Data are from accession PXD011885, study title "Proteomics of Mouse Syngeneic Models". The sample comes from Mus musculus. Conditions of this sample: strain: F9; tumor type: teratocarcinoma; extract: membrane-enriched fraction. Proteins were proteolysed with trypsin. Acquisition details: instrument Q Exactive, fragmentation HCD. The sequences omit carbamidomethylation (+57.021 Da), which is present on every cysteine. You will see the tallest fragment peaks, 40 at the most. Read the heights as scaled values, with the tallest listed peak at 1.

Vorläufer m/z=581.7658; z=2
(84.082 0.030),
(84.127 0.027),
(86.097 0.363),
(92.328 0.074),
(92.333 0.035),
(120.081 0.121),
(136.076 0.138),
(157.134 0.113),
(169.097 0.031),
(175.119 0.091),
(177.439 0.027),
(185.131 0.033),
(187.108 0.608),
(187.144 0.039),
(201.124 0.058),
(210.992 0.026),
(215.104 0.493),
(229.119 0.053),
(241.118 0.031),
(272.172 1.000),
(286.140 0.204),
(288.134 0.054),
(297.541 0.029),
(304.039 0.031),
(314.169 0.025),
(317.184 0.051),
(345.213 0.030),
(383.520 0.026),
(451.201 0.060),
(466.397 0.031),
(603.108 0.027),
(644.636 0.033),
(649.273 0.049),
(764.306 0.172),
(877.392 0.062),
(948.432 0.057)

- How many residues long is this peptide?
  It contains 10 residues.

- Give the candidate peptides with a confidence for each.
  DVAIDMMDPR
Reliability: confident, 99%

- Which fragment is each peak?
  {"86.097": "imm. L/I", "157.134": "internal-AI-CO", "175.119": "y1", "185.131": "internal-AI", "187.108": "a2", "201.124": "internal-ID-CO", "215.104": "b2", "229.119": "internal-ID", "272.172": "y2", "286.140": "b3", "764.306": "y6", "877.392": "y7", "948.432": "y8"}

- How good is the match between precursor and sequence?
  Calculated m/z: 581.7652; error: +1.0 ppm.